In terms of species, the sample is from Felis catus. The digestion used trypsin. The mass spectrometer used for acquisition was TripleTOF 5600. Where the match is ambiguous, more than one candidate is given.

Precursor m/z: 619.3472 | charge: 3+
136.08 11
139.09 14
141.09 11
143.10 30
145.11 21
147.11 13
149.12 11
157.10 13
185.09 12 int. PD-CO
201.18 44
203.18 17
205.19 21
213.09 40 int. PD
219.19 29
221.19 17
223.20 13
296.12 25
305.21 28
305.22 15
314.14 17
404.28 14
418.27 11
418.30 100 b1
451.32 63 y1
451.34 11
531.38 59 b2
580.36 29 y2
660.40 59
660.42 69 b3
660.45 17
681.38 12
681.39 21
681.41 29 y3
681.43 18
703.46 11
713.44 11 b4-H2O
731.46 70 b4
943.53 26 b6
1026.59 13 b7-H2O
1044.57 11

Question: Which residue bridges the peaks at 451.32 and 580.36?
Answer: The gap equals 129.04 and corresponds to glutamate (E), which has a residue mass of 129.04.

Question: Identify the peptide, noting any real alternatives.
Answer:
  [iTRAQ8plex]-ILEAPDTMTEK[iTRAQ8plex]	99%

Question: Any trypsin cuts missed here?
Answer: It has none.

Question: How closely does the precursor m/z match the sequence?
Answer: m/z (calc) = 619.3480; error = -1.3 ppm.